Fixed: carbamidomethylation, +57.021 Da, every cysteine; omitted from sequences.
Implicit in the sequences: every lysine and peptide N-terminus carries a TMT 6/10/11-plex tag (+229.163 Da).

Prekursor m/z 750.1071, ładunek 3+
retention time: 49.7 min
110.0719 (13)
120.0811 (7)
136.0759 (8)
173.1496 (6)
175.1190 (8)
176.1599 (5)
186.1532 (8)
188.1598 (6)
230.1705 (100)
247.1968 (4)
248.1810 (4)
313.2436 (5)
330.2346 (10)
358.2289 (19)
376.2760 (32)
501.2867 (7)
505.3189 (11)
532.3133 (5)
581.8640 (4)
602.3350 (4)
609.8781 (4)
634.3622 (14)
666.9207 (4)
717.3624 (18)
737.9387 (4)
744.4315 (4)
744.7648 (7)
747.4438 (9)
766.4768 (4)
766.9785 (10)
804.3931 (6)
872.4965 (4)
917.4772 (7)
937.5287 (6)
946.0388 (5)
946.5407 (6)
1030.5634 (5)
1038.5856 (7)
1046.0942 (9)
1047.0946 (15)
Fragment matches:
mz,ion
230.17,intact tag
376.28,y1
358.23,b1
717.36,b4
634.36,y3
505.32,y2
330.23,a1
747.44,y4
501.29,b2
917.48,b6
744.76,precursor-NH3 3+ isotope
946.54,y12 2+ isotope
937.53,y12-NH3 2+
804.39,b5
946.04,y12 2+
1030.56,b7
602.34,b3
744.43,precursor-NH3 3+
872.50,b11 2+
609.88,y6 2+
766.48,y9 2+
Sequences that fit:
* QE(+14.02)TDSLLNKIEEK [90%]
Mods: methylation on E2; Formula: C90[13C]12H173N20[15N]3O32; Mass error: +2.8 ppm; Bond coverage: 11 of 12; Source protein: Spermine synthase (Sms, P97355); Protein positions: 84-96; Taxon: Mus musculus; Measured neutral mass: 2247.299 Da; Residues whose order the peaks leave open: N8-K9

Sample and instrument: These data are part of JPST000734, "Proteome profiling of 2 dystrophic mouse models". The sample material stems from Mus musculus. Recorded for this sample: strain: C57BL/6 background; material: tibialis anterior muscle; health: mixed: healthy and Duchenne muscular dystrophy models; time: 16 weeks of age; multiplexed genotypes: wild type, mdx, mdx52 (3 mice each); fraction: IEF fraction 67. The protease here was trypsin. Run on Q Exactive, fragmented with HCD.